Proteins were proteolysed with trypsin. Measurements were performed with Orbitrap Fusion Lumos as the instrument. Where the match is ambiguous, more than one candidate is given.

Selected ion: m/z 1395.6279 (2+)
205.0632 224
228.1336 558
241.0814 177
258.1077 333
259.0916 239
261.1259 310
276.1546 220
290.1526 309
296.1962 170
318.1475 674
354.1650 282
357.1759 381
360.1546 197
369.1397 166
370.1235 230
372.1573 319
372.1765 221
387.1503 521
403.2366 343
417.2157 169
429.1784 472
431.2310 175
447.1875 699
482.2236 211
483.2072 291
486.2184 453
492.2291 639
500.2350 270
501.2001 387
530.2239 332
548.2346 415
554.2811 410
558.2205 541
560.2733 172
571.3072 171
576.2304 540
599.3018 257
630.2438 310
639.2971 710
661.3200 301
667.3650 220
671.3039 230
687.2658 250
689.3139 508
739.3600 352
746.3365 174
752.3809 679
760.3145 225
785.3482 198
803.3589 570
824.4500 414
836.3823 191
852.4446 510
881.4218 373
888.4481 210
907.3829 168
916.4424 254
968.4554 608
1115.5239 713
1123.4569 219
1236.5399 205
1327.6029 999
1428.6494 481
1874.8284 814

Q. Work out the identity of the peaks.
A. 276.1546 -> y2 +EK, 492.2291 -> y4 +SE, 639.2971 -> y5 +F, 752.3809 -> y6 +L, 881.4218 -> y7 +E, 968.4554 -> y8 +S, 1115.5239 -> y9 +F, 1327.6029 -> y11 +PD, 1428.6494 -> y12 +T, 1874.8284 -> y16, 228.1336 -> b2 +VQ, 357.1759 -> b3 +E, 486.2184 -> b4 +E, 599.3018 -> b5 +L, 746.3365 -> b6 +M(ox), 803.3589 -> b7 +G, 916.4424 -> b8 +I, 739.3600 -> b7-CH4SO, 785.3482 -> b7-H2O, 852.4446 -> b8-CH4SO, 571.3072 -> a5, 888.4481 -> a8, 318.1475 -> internal LM(ox)G, 354.1650 -> internal EEL-H2O, 360.1546 -> internal PDF, 369.1397 -> internal QEE-H2O, 372.1765 -> internal EEL, 387.1503 -> internal QEE, 431.2310 -> internal LM(ox)GI, 447.1875 -> internal ELM(ox)G, 500.2350 -> internal QEEL, 548.2346 -> internal PSFDT, 576.2304 -> internal PDFSE, 689.3139 -> internal PDFSEL

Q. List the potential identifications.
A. VQEELM(ox)GIPSFDTPDFSELFSEEK, 0.99

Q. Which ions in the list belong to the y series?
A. y2, y4, y5, y6, y7, y8, y9, y11, y12 and y16.

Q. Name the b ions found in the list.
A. b2, b3, b4, b5, b6, b7 and b8.